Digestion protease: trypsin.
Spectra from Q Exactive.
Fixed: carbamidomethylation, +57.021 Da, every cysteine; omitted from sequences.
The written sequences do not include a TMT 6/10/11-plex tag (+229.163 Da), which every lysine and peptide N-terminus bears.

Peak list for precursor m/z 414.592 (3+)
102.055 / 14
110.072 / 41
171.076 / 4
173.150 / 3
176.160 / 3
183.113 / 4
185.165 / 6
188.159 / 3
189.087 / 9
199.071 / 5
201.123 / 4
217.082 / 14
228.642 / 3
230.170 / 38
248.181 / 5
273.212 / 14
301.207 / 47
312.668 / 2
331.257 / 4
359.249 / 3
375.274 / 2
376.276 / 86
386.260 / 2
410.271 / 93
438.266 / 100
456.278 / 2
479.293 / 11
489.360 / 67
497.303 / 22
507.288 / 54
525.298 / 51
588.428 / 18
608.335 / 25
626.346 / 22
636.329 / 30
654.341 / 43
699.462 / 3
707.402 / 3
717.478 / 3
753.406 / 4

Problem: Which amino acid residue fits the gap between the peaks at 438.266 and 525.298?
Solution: Here the gap is 87.032, a match for serine (S) with its residue mass of 87.032.

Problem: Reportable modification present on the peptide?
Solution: No reportable modification.

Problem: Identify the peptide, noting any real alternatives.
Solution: AHSEVIK
Conf.: very strong, 99%
Runners-up: nothing close

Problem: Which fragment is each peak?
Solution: immonium E 102.055 | immonium H 110.072 | int SE-CO 189.087 | int SE-H2O 199.071 | int SE 217.082 | cleaved tag 230.170 | a1 273.212 | b1 301.207 | y1-NH3 359.249 | y1 376.276 | a2 410.271 | b2 438.266 | y2 489.360 | a3 497.303 | b3-H2O 507.288 | b3 525.298 | y3 588.428 | a4 626.346 | b4-H2O 636.329 | b4 654.341 | y4-H2O 699.462 | y4 717.478 | b5 753.406

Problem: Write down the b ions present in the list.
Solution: b1, b2, b3, b4 and b5.

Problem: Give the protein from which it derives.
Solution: Melanoma-associated antigen C1 (MAGEC1, O60732), residues 1075 to 1081.

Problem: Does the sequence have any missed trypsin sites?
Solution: No missed sites.

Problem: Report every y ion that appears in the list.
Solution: y1, y2, y3 and y4.